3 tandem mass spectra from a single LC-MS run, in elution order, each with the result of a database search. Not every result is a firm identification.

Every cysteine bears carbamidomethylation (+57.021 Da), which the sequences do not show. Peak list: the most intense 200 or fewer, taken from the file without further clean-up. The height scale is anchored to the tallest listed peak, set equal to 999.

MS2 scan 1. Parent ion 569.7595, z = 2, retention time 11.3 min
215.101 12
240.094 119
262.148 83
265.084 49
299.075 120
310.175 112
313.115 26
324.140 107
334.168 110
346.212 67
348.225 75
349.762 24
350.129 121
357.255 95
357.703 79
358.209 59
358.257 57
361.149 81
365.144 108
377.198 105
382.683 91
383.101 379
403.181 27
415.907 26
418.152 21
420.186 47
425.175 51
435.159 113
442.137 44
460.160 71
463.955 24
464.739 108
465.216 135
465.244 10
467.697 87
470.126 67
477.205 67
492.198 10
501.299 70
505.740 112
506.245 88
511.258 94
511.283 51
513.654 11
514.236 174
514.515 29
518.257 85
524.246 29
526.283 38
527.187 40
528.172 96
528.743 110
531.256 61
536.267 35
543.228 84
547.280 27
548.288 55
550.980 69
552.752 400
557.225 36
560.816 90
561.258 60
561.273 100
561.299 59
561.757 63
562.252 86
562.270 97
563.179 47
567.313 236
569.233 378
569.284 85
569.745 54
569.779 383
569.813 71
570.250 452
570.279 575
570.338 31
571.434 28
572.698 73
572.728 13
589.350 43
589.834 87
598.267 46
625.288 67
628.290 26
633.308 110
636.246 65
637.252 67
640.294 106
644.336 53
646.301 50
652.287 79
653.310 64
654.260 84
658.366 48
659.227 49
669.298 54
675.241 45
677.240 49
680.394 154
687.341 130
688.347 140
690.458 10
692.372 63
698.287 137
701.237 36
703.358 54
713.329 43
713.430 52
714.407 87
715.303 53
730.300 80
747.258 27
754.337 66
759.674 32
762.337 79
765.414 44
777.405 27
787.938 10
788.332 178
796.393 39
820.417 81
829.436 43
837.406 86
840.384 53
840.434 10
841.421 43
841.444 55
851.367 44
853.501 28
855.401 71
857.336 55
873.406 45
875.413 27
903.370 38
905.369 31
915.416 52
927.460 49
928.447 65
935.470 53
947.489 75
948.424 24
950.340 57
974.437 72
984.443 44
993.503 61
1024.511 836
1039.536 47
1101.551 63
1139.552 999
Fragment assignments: no ion series assigned
Putative IDs: no confident match
Measured neutral mass: 1137.504 Da

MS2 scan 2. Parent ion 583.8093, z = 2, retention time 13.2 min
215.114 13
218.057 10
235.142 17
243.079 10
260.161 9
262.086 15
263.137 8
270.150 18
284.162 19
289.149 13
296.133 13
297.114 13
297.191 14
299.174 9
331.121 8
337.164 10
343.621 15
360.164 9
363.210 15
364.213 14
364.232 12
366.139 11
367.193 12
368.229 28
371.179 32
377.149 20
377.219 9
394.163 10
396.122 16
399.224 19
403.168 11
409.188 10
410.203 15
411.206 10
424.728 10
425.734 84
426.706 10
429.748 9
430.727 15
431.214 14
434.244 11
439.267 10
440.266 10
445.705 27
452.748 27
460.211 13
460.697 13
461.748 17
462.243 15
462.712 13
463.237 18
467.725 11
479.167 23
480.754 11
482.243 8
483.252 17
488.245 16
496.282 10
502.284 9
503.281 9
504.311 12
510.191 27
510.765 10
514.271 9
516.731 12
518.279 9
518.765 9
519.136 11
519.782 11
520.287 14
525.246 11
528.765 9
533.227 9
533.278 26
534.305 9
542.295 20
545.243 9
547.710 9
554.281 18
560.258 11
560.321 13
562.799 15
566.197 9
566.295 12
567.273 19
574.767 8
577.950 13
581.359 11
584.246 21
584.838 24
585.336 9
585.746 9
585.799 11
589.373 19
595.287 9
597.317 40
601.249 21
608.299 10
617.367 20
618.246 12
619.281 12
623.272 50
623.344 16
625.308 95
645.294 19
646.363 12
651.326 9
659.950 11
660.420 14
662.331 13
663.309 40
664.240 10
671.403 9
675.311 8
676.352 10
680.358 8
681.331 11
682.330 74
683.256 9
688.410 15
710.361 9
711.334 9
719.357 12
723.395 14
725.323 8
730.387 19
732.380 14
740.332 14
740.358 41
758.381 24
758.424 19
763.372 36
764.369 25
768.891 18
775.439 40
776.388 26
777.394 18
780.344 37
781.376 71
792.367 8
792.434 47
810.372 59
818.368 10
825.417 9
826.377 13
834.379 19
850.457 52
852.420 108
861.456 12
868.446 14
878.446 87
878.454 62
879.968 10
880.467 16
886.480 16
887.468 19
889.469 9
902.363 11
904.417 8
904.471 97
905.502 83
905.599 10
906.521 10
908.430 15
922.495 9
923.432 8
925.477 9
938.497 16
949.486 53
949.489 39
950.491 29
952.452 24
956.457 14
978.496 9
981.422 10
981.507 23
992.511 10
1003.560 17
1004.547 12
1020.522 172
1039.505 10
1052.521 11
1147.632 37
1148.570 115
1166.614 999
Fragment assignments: y4 504.31; y5 +R 660.42; y6 +D 775.44; y7 +E 904.47; y7++ 452.75; y8 +V 1003.56; y8++ 502.28; b2 +YV 263.14; b5 +EDR 663.31; b6 +F 810.37; b8 +PL 1020.52; b8++ 510.77; y6-NH3 758.42; y7-H2O 886.48; y7-NH3 887.47; b5-H2O 645.29; b6-H2O 792.37; b7-NH3++ 445.71; a2 235.14; parent 1166.61
Putative IDs: {"YVEDRFPLK": 0.90}
Mass error: -7.8 ppm | Cleavages seen: 7 of 8 | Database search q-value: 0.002 | Protein: Imitation switch two complex protein 1 (ITC1, P53125) | Residues: 78-86 | Measured neutral mass: 1165.604 Da | Stretches of unproven order: P7-L8

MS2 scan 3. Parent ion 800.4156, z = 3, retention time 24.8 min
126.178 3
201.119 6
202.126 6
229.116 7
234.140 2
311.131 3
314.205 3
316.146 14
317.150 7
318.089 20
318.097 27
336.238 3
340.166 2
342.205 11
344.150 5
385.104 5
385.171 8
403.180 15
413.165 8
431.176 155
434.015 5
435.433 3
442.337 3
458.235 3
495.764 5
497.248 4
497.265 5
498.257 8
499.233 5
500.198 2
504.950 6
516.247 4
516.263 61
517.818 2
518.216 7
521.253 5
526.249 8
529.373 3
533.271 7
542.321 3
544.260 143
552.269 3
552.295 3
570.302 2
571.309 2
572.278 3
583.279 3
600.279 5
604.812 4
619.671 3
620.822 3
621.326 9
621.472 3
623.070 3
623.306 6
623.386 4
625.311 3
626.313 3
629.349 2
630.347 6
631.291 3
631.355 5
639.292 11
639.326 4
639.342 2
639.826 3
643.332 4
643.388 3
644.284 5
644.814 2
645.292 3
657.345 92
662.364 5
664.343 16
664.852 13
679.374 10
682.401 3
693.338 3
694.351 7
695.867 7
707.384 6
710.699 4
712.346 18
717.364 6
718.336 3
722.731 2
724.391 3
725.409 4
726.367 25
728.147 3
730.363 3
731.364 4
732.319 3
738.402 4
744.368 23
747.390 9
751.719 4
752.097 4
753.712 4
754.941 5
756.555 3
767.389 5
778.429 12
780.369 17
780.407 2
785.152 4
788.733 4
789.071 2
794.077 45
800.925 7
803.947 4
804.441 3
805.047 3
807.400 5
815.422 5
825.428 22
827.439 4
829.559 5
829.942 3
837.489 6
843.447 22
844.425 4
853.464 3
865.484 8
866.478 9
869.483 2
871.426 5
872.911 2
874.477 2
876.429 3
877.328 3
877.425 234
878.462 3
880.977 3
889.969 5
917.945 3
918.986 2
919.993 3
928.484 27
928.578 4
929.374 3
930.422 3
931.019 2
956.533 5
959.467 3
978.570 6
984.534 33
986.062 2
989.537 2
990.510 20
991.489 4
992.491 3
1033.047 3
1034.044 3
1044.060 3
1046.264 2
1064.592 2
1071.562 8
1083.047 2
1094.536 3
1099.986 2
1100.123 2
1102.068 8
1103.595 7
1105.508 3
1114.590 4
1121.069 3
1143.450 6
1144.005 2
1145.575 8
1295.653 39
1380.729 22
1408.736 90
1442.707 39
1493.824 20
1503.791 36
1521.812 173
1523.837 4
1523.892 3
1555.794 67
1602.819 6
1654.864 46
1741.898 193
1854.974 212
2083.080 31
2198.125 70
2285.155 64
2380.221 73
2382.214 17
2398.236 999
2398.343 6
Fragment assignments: no ion series assigned
Putative IDs: not identified
Measured neutral mass: 2398.225 Da

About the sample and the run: The sample was taken from Saccharomyces cerevisiae. Vacuoles were isolated from wild-type and vps35 deletion Saccharomyces cerevisiae grown to stationary phase and analysed by label-free proteomics. The aim was to identify retromer cargoes that accumulate in vacuoles when the retromer subunit Vps35 is missing. Isolated vacuoles digested with the iST kit; label-free DDA-PASEF on a timsTOF Pro; searched against UniProt yeast with PEAKS Studio X at 1% FDR. Sample details: strain: BY4741; material: isolated vacuoles; genotype: vps35 deletion; time: stationary phase. Enzymatic digestion was performed using trypsin. MS used: timsTOF Pro.